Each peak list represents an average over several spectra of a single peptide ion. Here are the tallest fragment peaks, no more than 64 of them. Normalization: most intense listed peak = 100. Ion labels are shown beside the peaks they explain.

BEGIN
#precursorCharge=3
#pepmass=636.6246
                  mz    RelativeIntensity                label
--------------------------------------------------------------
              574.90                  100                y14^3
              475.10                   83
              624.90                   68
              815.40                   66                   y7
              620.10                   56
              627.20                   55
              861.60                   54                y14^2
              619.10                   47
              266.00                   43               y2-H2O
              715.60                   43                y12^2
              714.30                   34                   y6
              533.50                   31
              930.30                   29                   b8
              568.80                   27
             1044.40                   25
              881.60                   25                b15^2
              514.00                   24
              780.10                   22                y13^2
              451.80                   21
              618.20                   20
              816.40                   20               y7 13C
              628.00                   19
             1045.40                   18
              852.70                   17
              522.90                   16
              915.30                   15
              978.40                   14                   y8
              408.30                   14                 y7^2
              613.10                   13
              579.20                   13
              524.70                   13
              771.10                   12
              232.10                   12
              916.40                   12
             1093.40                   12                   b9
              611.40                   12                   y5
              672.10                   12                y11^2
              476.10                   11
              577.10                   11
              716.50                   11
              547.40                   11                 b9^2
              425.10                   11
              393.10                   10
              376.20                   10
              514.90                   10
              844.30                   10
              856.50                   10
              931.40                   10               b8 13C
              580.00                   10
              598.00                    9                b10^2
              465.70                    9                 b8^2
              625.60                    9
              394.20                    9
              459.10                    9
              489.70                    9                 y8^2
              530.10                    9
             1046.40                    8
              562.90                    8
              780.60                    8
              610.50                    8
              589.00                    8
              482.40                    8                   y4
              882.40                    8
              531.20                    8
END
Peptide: ADYESHNLYTCEVVHK
Confidence in the match: 0.99
Alternative assignments: none close
Formula: C83H122N22O28S
Explained intensity: 41%
Cleavages seen: 10 of 15
Species: Rattus norvegicus
Order not fixed by the main ion series: A1-D2, H6-L8, V13-H15

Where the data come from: Organism(s): Rattus norvegicus. Fragment ions were generated by CID. Low-resolution MS/MS; allow 0.5 m/z on fragment masses.